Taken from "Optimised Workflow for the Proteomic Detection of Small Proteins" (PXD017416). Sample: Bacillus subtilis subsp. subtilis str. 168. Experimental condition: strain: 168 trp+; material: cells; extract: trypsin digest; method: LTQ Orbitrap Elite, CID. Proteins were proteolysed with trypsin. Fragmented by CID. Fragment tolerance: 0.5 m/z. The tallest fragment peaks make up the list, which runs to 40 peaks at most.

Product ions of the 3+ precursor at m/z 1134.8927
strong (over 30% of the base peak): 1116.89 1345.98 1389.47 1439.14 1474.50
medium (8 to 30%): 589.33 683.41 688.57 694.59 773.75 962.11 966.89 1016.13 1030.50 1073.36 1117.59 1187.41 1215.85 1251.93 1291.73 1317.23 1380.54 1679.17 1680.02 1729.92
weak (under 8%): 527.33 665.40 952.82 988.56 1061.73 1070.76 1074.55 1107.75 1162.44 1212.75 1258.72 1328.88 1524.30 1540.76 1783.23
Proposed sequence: AGDLVAVSGMEDINVGETVC[+57.0215]PVDHQDPLPVLR
Assignment confidence: probable, 90%
Mods: carbamidomethylation on C20 | Monoisotopic mass: 3401.6595 Da | Mass error: -1.0 ppm | Cleavages seen: 13 of 31 | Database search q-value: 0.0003 | Species: Bacillus subtilis | Residues the ladder does not order: A1-V5, D12-I13, G16-V19, C20-V22, D23-D26, P27-R32
Fragment annotation: 694.59 [y6] | 773.75 [y13 2+] | 966.89 [y17 2+] | 1016.13 [y18 2+ +V] | 1073.36 [y19 2+ +N] | 1187.41 [y21 2+ +DI] | 1251.93 [y22 2+ +E] | 1317.23 [y23 2+ +M] | 1345.98 [y24 2+ +G] | 1389.47 [y25 2+ +S] | 1439.14 [y26 2+ +V] | 1474.50 [y27 2+ +A] | 527.33 [b6] | 1030.50 [b11] | 1258.72 [b13 +DI] | 1107.75 [b22 2+] | 1117.59 [a12] | 1380.54 [y25-H2O 2+ or y25-NH3 2+]